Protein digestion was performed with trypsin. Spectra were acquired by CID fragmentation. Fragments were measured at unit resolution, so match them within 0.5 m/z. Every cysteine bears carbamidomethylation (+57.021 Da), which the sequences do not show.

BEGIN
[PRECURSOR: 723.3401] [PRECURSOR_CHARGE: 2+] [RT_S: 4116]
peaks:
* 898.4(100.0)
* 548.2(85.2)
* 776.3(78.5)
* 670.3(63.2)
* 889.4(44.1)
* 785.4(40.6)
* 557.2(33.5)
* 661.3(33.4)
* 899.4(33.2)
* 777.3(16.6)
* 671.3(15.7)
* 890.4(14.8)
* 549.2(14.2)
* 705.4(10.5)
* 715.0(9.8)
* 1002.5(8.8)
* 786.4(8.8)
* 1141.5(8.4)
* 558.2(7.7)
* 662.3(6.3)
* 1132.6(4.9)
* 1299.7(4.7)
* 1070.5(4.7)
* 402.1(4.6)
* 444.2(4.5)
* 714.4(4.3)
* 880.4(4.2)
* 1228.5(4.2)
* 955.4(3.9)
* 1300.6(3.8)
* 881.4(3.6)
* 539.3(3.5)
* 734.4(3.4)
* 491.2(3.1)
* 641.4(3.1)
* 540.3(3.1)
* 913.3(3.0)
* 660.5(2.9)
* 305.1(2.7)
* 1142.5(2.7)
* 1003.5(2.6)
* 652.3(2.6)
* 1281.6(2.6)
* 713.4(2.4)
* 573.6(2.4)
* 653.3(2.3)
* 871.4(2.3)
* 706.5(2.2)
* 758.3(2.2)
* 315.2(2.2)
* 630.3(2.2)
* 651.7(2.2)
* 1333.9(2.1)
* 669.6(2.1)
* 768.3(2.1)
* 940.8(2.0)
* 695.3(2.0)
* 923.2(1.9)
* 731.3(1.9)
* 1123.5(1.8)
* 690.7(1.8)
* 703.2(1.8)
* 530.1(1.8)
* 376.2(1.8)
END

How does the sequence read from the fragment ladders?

The 2+ precursor at m/z 723.3401 corresponds to a neutral mass of 1444.666 Da.

The y series is read from the C-terminus and starts from water plus a proton (19.018):
y ion 305.1: +286.1 = a gap (residues unknown)
y ion 376.2: +71.1 = A
y ion 491.2: +115.0 = D
y ion 548.2: +57.0 = G
y ion 661.3: +113.1 = L/I
y ion 776.3: +115.0 = D
y ion 889.4: +113.1 = L/I
y ion 1002.5: +113.1 = L/I
The gap from the last y ion to the whole peptide (MH+) is 443.2, which corresponds to a gap (residues unknown)

Start at 1.007 (a proton) and follow the b series from the N-terminus:
b ion 444.2: +443.2 = a gap (residues unknown)
b ion 557.2: +113.0 = L/I
b ion 670.3: +113.1 = L/I
b ion 785.4: +115.1 = D
b ion 898.4: +113.0 = L/I
b ion 955.4: +57.0 = G
b ion 1070.5: +115.1 = D
b ion 1141.5: +71.0 = A
b ion 1228.5: +87.0 = S
b ion 1299.7: +71.2 = A
MH+ less water exceeds the last b ion by 128.0, corresponding to K/Q

These steps get as far as [443.2 Da]LLDLGDASA(K/Q), leaving the gaps open. Any L could be I.

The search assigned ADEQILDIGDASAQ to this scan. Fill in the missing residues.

- ADEQ: calculated 443.165, observed 443.2
Peptide mass: 1444.668 Da (calculated).

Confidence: almost certain, 99%
Fragment annotation:
305.1  y3
376.2  y4
491.2  y5
548.2  y6
661.3  y7
776.3  y8
889.4  y9
1002.5  y10
444.2  b4
557.2  b5
670.3  b6
785.4  b7
898.4  b8
955.4  b9
1070.5  b10
1141.5  b11
1228.5  b12
1299.7  b13
758.3  y8-H2O
871.4  y9-H2O
539.3  b5-H2O
652.3  b6-H2O
768.3  b7-NH3
880.4  b8-H2O
1123.5  b11-H2O
1281.6  b13-H2O
714.4  prec-H2O 2+
549.2  y6 iso1
558.2  b5 iso1
662.3  y7 iso1
671.3  b6 iso1
777.3  y8 iso1
786.4  b7 iso1
890.4  y9 iso1
899.4  b8 iso1
1003.5  y10 iso1
1142.5  b11 iso1
1300.6  b13 iso1